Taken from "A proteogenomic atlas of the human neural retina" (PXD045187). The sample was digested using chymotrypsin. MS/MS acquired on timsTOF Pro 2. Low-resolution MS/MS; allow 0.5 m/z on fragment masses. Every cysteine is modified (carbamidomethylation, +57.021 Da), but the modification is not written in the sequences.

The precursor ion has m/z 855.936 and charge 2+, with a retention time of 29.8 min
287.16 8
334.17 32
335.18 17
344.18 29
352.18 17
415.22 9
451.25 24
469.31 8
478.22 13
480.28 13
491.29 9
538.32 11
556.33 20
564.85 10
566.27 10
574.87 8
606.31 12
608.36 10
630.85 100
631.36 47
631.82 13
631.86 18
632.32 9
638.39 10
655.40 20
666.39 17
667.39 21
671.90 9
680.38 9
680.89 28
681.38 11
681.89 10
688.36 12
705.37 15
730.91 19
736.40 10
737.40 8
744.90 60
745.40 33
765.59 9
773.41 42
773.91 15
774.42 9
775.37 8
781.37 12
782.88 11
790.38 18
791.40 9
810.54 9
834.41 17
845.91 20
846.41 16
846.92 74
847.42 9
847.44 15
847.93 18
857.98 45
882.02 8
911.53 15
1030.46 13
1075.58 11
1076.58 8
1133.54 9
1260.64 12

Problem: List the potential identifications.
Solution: LLQNSVKQYADVEGF (very high)

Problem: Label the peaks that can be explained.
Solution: {"y3-H2O": 334.17, "y3": 352.18, "y4 or b4-H2O": 451.25, "b4": 469.31, "b5-H2O": 538.32, "b5": 556.33, "y5": 566.27, "b11++": 630.85, "b6-NH3": 638.39, "b6": 655.40, "b13++": 744.90, "b14++": 773.41, "p-H2O++": 846.92, "b8": 911.53, "b11": 1260.64}